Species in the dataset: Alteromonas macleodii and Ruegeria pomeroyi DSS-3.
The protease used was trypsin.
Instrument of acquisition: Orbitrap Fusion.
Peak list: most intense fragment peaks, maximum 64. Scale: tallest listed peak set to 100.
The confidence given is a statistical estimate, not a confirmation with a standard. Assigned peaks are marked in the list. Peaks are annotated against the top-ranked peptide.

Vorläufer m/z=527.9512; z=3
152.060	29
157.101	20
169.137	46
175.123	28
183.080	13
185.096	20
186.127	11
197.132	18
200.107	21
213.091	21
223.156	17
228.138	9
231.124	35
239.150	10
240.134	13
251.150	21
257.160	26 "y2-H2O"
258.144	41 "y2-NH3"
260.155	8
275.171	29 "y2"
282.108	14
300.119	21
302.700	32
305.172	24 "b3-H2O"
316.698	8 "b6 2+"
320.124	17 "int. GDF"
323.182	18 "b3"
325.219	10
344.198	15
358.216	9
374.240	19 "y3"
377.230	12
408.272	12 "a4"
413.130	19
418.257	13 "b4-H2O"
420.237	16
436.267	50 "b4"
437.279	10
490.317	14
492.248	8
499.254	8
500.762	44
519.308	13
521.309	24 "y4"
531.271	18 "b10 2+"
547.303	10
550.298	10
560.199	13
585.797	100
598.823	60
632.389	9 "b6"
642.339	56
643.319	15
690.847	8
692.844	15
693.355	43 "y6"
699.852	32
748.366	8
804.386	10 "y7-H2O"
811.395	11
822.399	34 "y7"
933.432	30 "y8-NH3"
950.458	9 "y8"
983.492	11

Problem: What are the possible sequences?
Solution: GKHIPVQEGDFVQK (0.99)

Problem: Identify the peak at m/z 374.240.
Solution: m/z 374.240 represents y3, namely the last 3 residues (VQK), charge 1+.

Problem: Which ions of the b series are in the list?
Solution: b3, b4, b6 and b10.

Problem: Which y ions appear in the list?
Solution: y2, y3, y4, y6, y7 and y8.